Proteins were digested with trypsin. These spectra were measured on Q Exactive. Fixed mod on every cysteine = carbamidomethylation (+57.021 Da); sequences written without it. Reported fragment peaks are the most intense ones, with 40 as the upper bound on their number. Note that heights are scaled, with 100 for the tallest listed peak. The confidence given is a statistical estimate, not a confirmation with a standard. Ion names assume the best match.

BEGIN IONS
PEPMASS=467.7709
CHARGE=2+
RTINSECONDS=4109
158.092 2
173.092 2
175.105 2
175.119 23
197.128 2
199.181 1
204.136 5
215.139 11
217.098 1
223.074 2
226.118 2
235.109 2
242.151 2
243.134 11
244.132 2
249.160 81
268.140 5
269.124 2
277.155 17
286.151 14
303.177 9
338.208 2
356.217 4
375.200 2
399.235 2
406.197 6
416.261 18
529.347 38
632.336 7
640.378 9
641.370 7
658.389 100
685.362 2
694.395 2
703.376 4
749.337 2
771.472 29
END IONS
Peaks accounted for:
175.119,y1 +R
303.177,y2 +Q
416.261,y3 +I
529.347,y4 +L
658.389,y5 +E
771.472,y6 +L
277.155,b2 +YL
406.197,b3 +E
158.092,y1-NH3
286.151,y2-NH3
399.235,y3-NH3
640.378,y5-H2O
249.160,a2
215.139,int(LE-CO)
242.151,int(IQ)
243.134,int(LE)
338.208,int(LEL-H2O)
356.217,int(LEL)
Ranking: {"YLELIQR": "very strong, 99%"}
Chemical formula: C43H71N11O12
Monoisotopic mass: 933.5284 Da
Explained intensity: 88%
Bonds covered: 6 of 6
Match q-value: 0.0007
Measured neutral mass: 933.527 Da